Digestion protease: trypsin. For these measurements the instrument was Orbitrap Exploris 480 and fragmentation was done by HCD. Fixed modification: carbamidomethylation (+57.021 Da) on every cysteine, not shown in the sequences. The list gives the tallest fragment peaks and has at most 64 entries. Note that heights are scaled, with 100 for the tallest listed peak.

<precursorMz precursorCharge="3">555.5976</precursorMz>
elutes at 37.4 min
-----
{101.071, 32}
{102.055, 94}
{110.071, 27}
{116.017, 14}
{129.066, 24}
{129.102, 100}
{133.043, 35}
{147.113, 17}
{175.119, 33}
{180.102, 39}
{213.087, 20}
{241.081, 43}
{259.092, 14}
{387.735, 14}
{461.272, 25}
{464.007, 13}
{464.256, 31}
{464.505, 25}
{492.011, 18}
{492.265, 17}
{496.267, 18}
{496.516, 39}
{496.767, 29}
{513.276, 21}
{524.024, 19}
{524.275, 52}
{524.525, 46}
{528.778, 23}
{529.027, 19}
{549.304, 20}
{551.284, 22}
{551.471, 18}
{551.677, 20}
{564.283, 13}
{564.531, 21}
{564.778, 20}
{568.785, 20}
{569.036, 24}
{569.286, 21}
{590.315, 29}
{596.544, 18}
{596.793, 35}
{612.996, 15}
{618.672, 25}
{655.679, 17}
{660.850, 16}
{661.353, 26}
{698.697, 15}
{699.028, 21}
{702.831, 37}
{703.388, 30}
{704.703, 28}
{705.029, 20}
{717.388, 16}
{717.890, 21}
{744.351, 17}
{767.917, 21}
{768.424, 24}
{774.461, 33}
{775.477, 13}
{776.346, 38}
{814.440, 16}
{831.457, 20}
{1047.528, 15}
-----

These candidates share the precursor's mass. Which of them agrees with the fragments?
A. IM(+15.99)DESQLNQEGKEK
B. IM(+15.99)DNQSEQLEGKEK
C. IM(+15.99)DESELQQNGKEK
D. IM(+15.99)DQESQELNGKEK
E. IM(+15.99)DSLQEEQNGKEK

Option B. Match counts for b and y ions: 5 for A, 9 for B, 4 for C, 4 for D and 4 for E.

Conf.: near certain, 99%
Annotated peaks: y1 = 147.113, y4 = 461.272, y5 = 590.315, y6 = 703.388, y7 = 831.457, y9 = 1047.528, y9++ = 524.275, y12++ = 702.831, y13++ = 776.346, y1-H2O = 129.102, y7-NH3 = 814.440, y13-CH4SO++ = 744.351, imm. Q = 101.071, imm. E = 102.055